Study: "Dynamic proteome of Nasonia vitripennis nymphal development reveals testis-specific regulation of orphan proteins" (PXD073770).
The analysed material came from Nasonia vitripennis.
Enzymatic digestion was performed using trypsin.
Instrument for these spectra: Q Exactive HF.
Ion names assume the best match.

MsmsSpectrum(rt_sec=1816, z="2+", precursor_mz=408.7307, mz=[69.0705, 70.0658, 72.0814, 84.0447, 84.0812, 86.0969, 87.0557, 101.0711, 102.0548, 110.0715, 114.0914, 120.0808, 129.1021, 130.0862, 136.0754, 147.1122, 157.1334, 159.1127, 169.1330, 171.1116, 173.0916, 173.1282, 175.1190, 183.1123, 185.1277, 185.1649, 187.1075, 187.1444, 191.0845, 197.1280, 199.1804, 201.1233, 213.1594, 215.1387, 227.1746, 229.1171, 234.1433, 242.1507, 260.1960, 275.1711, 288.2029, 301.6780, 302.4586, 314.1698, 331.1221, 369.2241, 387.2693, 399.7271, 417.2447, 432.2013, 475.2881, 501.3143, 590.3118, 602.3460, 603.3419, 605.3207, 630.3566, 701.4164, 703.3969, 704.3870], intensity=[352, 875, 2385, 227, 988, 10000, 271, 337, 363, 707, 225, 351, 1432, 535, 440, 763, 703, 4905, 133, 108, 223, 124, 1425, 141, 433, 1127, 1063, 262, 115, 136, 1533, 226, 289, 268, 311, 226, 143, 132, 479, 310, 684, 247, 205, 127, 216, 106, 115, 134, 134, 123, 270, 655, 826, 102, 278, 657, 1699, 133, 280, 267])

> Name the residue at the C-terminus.
Arginine, R.

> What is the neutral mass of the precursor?
The m/z less the proton mass (1.00728), all multiplied by 2, is 815.447 Da.

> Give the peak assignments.
86.0969  imm. L/I
159.1127  a2
72.0814  imm. V
630.3566  y5
175.1190  y1
185.1649  internal VL-CO
187.1075  b2
288.2029  y2
501.3143  y4
102.0548  imm. E
213.1594  internal VL
87.0557  imm. N
84.0447  imm. E-H2O
229.1171  internal VE
201.1233  internal VE-CO
399.7271  parent-H2O²⁺
387.2693  y3

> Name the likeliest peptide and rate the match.
SVENVLR
Estimated confidence: 95%

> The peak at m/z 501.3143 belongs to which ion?
The ion observed at m/z 501.3143 is y4. It represents the last 4 residues (NVLR), charge 1+.

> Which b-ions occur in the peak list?
b2.

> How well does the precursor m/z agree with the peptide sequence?
m/z (calc) = 408.7323; error = -4.0 ppm.

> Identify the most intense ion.
m/z 86.0969 = imm. L/I; the immonium ion of leucine or isoleucine.